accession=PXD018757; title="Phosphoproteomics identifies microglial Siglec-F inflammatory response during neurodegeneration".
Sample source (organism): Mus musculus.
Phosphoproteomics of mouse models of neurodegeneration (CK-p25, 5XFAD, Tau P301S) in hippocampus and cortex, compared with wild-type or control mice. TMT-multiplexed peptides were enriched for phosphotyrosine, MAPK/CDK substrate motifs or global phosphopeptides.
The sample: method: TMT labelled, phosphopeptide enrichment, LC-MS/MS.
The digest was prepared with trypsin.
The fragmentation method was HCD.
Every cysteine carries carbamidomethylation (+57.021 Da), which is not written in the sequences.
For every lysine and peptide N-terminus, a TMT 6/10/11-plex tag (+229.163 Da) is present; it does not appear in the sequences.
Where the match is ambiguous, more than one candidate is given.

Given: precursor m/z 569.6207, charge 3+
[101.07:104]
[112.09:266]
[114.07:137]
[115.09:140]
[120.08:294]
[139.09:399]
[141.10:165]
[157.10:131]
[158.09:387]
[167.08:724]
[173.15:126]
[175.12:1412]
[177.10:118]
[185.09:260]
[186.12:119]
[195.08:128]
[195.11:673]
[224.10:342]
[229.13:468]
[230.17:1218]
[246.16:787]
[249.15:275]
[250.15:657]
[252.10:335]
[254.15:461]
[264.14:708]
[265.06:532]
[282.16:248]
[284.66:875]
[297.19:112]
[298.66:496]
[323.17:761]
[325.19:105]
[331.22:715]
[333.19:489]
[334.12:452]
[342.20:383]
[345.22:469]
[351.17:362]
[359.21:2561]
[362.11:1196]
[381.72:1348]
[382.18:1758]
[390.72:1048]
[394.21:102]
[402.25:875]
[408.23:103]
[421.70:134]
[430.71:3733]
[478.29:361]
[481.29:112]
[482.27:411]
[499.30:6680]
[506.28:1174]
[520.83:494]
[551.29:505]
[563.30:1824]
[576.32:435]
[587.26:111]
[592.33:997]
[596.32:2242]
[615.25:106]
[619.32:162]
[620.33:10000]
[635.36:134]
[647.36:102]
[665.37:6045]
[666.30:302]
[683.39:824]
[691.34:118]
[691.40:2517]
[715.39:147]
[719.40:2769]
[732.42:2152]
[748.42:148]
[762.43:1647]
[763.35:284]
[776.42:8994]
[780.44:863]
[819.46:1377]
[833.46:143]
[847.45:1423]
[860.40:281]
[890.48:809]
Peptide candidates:
1. EFGGVGAPPS(ph)PGVAR	secure
PTMs: phosphorylation on S10
Theoretical neutral mass: 1705.8392 Da
Mass error: +0.6 ppm
Intensity explained: 82%
Backbone bonds with an ion: 14 of 14
Species: Mus musculus
Precursor neutral mass: 1705.840 Da
Annotation: 112.09 -> immonium R-NH3 | 120.08 -> immonium F | 157.10 -> GV internal | 158.09 -> y1-NH3 | 175.12 -> y1 | 195.11 -> PP internal | 229.13 -> y2-NH3 | 230.17 -> whole tag | 246.16 -> y2 | 250.15 -> y5(2+) | 254.15 -> PGV internal | 265.06 -> PS(ph) internal | 284.66 -> y6-H3PO4(2+) | 323.17 -> GAPP internal | 325.19 -> VGAP internal | 331.22 -> a1 | 333.19 -> y7-H3PO4(2+) | 345.22 -> y3 | 359.21 -> b1 | 362.11 -> PPS(ph) internal | 381.72 -> y8-H3PO4(2+) | 382.18 -> y7(2+) | 402.25 -> y4 | 421.70 -> y8-H2O(2+) | 430.71 -> y8(2+) | 478.29 -> a2 | 482.27 -> y5-NH3 | 499.30 -> y5 | 506.28 -> b2 | 563.30 -> b3 | 592.33 -> a4 | 615.25 -> PPS(ph)PGV internal | 620.33 -> b4 | 665.37 -> y7-H3PO4 | 666.30 -> y6 | 691.40 -> a5 | 719.40 -> b5 | 748.42 -> a6 | 762.43 -> y8-H3PO4 | 763.35 -> y7 | 776.42 -> b6 | 819.46 -> a7 | 833.46 -> y9-H3PO4 | 847.45 -> b7 | 860.40 -> y8 | 890.48 -> y10-H3PO4